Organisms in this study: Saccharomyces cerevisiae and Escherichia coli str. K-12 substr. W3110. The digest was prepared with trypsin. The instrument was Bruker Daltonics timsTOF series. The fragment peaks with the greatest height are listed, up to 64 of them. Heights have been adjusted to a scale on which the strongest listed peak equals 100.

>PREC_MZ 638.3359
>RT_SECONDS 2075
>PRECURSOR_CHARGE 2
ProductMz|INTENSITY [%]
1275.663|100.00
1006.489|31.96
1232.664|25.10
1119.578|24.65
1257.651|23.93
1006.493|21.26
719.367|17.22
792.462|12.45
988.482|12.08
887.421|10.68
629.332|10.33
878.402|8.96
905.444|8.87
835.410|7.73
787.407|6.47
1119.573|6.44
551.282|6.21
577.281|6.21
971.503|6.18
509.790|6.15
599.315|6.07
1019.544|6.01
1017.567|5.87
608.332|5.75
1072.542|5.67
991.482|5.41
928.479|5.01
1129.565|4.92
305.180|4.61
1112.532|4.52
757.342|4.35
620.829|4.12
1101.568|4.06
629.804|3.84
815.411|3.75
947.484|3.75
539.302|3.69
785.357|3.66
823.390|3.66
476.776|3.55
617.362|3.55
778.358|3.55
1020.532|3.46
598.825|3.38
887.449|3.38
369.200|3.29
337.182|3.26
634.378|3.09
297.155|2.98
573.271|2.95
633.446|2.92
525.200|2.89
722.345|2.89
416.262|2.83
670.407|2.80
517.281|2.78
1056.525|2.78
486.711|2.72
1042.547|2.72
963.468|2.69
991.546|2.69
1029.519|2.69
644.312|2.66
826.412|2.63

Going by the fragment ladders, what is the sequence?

Taking the precursor at m/z 638.3359 with its charge of 2+, we get a neutral mass of 1274.657 Da.

The y-ion series, read from the C-terminus, with a start of 19.018 (water plus a proton):
y(n) 305.180: +286.162 = residues not identified by this step
y(n) 719.367: +414.187 = residues not identified by this step
y(n) 905.444: +186.077 = W
y(n) 1006.493: +101.049 = T
y(n) 1119.578: +113.085 = L/I
The gap from the last y ion to the whole peptide (MH+) is 156.09, which corresponds to perhaps R, or G + V (order unknown)

b series, N-terminal end first, starting from the mass of a proton (1.007):
b(n) 971.503: +970.496 = residues not identified by this step
b(n) 1072.542: +101.039 = T
b(n) 1129.565: +57.023 = G
Spacing between the final b ion and MH+ minus water: 128.09 = K

What the steps support is (156.09 Da)LTW(414.187 Da)TGK; they leave the rest open. Each L may be isoleucine.

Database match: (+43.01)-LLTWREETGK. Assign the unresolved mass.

156.09 = (+43.01)-L (calculated 156.090)
414.187 = REE (calculated 414.186)
Its calculated mass is 1274.662 Da, and the precursor gives 1274.657.

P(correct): 85%
Explained peaks: 305.18 [y3], 539.30 [b4-H2O], 551.28 [y9-H2O^2], 629.33 [precursor-H2O^2], 719.37 [y6], 905.44 [y7], 971.50 [b7], 988.48 [y8-H2O], 1006.49 [y8], 1072.54 [b8], 1101.57 [y9-H2O], 1112.53 [b9-NH3], 1119.58 [y9], 1129.57 [b9], 1275.66 [precursor]